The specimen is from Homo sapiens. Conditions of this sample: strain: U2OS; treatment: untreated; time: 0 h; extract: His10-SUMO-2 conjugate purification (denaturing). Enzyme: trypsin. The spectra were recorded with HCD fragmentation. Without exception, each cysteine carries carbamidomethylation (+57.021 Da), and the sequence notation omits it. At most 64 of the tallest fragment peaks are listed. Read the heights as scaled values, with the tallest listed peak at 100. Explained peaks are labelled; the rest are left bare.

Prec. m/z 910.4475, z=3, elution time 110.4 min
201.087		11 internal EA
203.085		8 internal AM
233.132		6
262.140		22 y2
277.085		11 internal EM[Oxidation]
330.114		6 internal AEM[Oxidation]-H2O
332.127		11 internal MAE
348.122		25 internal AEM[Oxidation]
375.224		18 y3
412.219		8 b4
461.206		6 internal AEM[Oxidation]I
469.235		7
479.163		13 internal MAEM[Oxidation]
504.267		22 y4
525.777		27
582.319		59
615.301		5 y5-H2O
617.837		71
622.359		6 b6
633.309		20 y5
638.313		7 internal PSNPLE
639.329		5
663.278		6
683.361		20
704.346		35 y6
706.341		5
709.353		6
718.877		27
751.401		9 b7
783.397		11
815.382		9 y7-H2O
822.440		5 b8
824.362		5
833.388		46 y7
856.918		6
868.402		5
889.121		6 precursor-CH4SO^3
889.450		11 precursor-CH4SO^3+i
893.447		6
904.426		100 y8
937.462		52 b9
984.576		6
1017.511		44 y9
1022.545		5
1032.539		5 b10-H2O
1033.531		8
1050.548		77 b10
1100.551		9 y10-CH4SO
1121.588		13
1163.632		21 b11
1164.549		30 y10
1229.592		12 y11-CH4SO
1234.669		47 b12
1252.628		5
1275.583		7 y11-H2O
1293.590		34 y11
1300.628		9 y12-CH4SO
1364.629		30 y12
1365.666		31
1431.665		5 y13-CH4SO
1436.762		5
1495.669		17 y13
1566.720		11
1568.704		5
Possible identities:
1) IPSNPLEADILAMAEM[Oxidation]IAEAEELDK (95%)
Elemental formula: C117H193N27O43S2; Calculated monoisotopic mass: 2728.3187 Da; Precursor mass error: +0.7 ppm; Source protein: Zinc finger MYM-type protein 3 (ZMYM3, Q14202); Position in protein: 923-947; Protein's organism: Homo sapiens; Observed mass: 2728.321 Da